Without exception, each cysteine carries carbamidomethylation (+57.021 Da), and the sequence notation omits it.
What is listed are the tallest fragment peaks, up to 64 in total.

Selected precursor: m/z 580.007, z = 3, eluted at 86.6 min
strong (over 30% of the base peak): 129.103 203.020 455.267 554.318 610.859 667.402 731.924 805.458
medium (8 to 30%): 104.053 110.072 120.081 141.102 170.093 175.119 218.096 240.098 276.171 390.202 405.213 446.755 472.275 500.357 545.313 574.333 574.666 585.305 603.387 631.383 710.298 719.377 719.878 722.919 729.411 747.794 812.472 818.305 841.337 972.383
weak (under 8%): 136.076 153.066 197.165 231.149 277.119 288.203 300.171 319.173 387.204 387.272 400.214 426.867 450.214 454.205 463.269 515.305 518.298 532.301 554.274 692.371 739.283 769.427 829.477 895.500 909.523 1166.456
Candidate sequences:
- KFELLPTPPLSPSRR | high, 99%
Formula: C80H132N22O21
Bonds covered: 9 of 14
Species: Homo sapiens
Neutral mass: 1736.999 Da
Assignments: 120.08 imm F, 175.12 y1, 276.17 b2, 277.12 int(FE), 387.20 b3-H2O, 390.20 int(FEL), 405.21 b3, 446.76 y8-NH3 2+, 455.27 y8 2+, 515.31 y4, 518.30 b4, 545.31 y10-H2O 2+, 554.32 y10 2+, 574.33 precursor-NH3 3+, 574.67 precursor-NH3 3+ isotope, 603.39 a5, 610.86 y11 2+, 631.38 b5, 667.40 y12 2+, 722.92 y13-H2O 2+, 731.92 y13 2+, 805.46 y14 2+, 812.47 y7, 829.48 b7, 909.52 y8

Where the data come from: Source organism: Homo sapiens. The proteins underwent trypsin digestion. Peptides were fragmented with HCD.